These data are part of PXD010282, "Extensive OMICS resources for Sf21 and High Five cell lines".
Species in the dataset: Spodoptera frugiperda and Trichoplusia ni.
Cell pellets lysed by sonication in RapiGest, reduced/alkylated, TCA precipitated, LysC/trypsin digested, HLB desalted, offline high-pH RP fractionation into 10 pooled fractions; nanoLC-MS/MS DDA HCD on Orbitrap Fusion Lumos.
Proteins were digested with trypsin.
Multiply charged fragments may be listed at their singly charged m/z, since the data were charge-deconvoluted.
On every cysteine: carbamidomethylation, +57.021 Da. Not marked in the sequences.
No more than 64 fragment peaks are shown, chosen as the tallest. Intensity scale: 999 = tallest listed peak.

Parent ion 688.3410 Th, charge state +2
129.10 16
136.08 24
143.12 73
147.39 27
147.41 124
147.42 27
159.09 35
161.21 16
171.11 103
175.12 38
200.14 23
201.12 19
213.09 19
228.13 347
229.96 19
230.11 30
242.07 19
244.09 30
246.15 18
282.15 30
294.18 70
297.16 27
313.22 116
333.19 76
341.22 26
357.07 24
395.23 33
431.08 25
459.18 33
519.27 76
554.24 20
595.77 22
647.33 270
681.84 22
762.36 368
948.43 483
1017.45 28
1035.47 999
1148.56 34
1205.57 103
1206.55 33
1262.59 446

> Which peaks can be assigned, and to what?
175.12 y_1 +R | 246.15 y_2 +A | 333.19 y_3 +S | 519.27 y_4 +W | 647.33 y_5 +Q | 762.36 y_6 +D | 948.43 y_7 +W | 1035.47 y_8 +S | 1148.56 y_9 +L | 1205.57 y_10 +G | 1262.59 y_11 +G | 171.11 b_2 +IG | 228.13 b_3 +G | 341.22 b_4 +L | 1017.45 y_8-H2O | 143.12 a_2 | 200.14 a_3 | 313.22 a_4 | 201.12 internal LS | 244.09 internal DQ | 159.09 imm W

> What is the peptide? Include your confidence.
#1 IGGLSWDQWSAR, 99%

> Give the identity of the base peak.
The peak at m/z 1035.47 comes from y_8, that is, the last 8 residues (SWDQWSAR), charge 1+.

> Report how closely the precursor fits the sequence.
With a calculated m/z of 688.3413, the error comes to -0.4 ppm.

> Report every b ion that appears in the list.
b2, b3 and b4.

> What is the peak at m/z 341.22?
The ion at m/z 341.22 is b_4, corresponding to the first 4 residues (IGGL), charge 1+.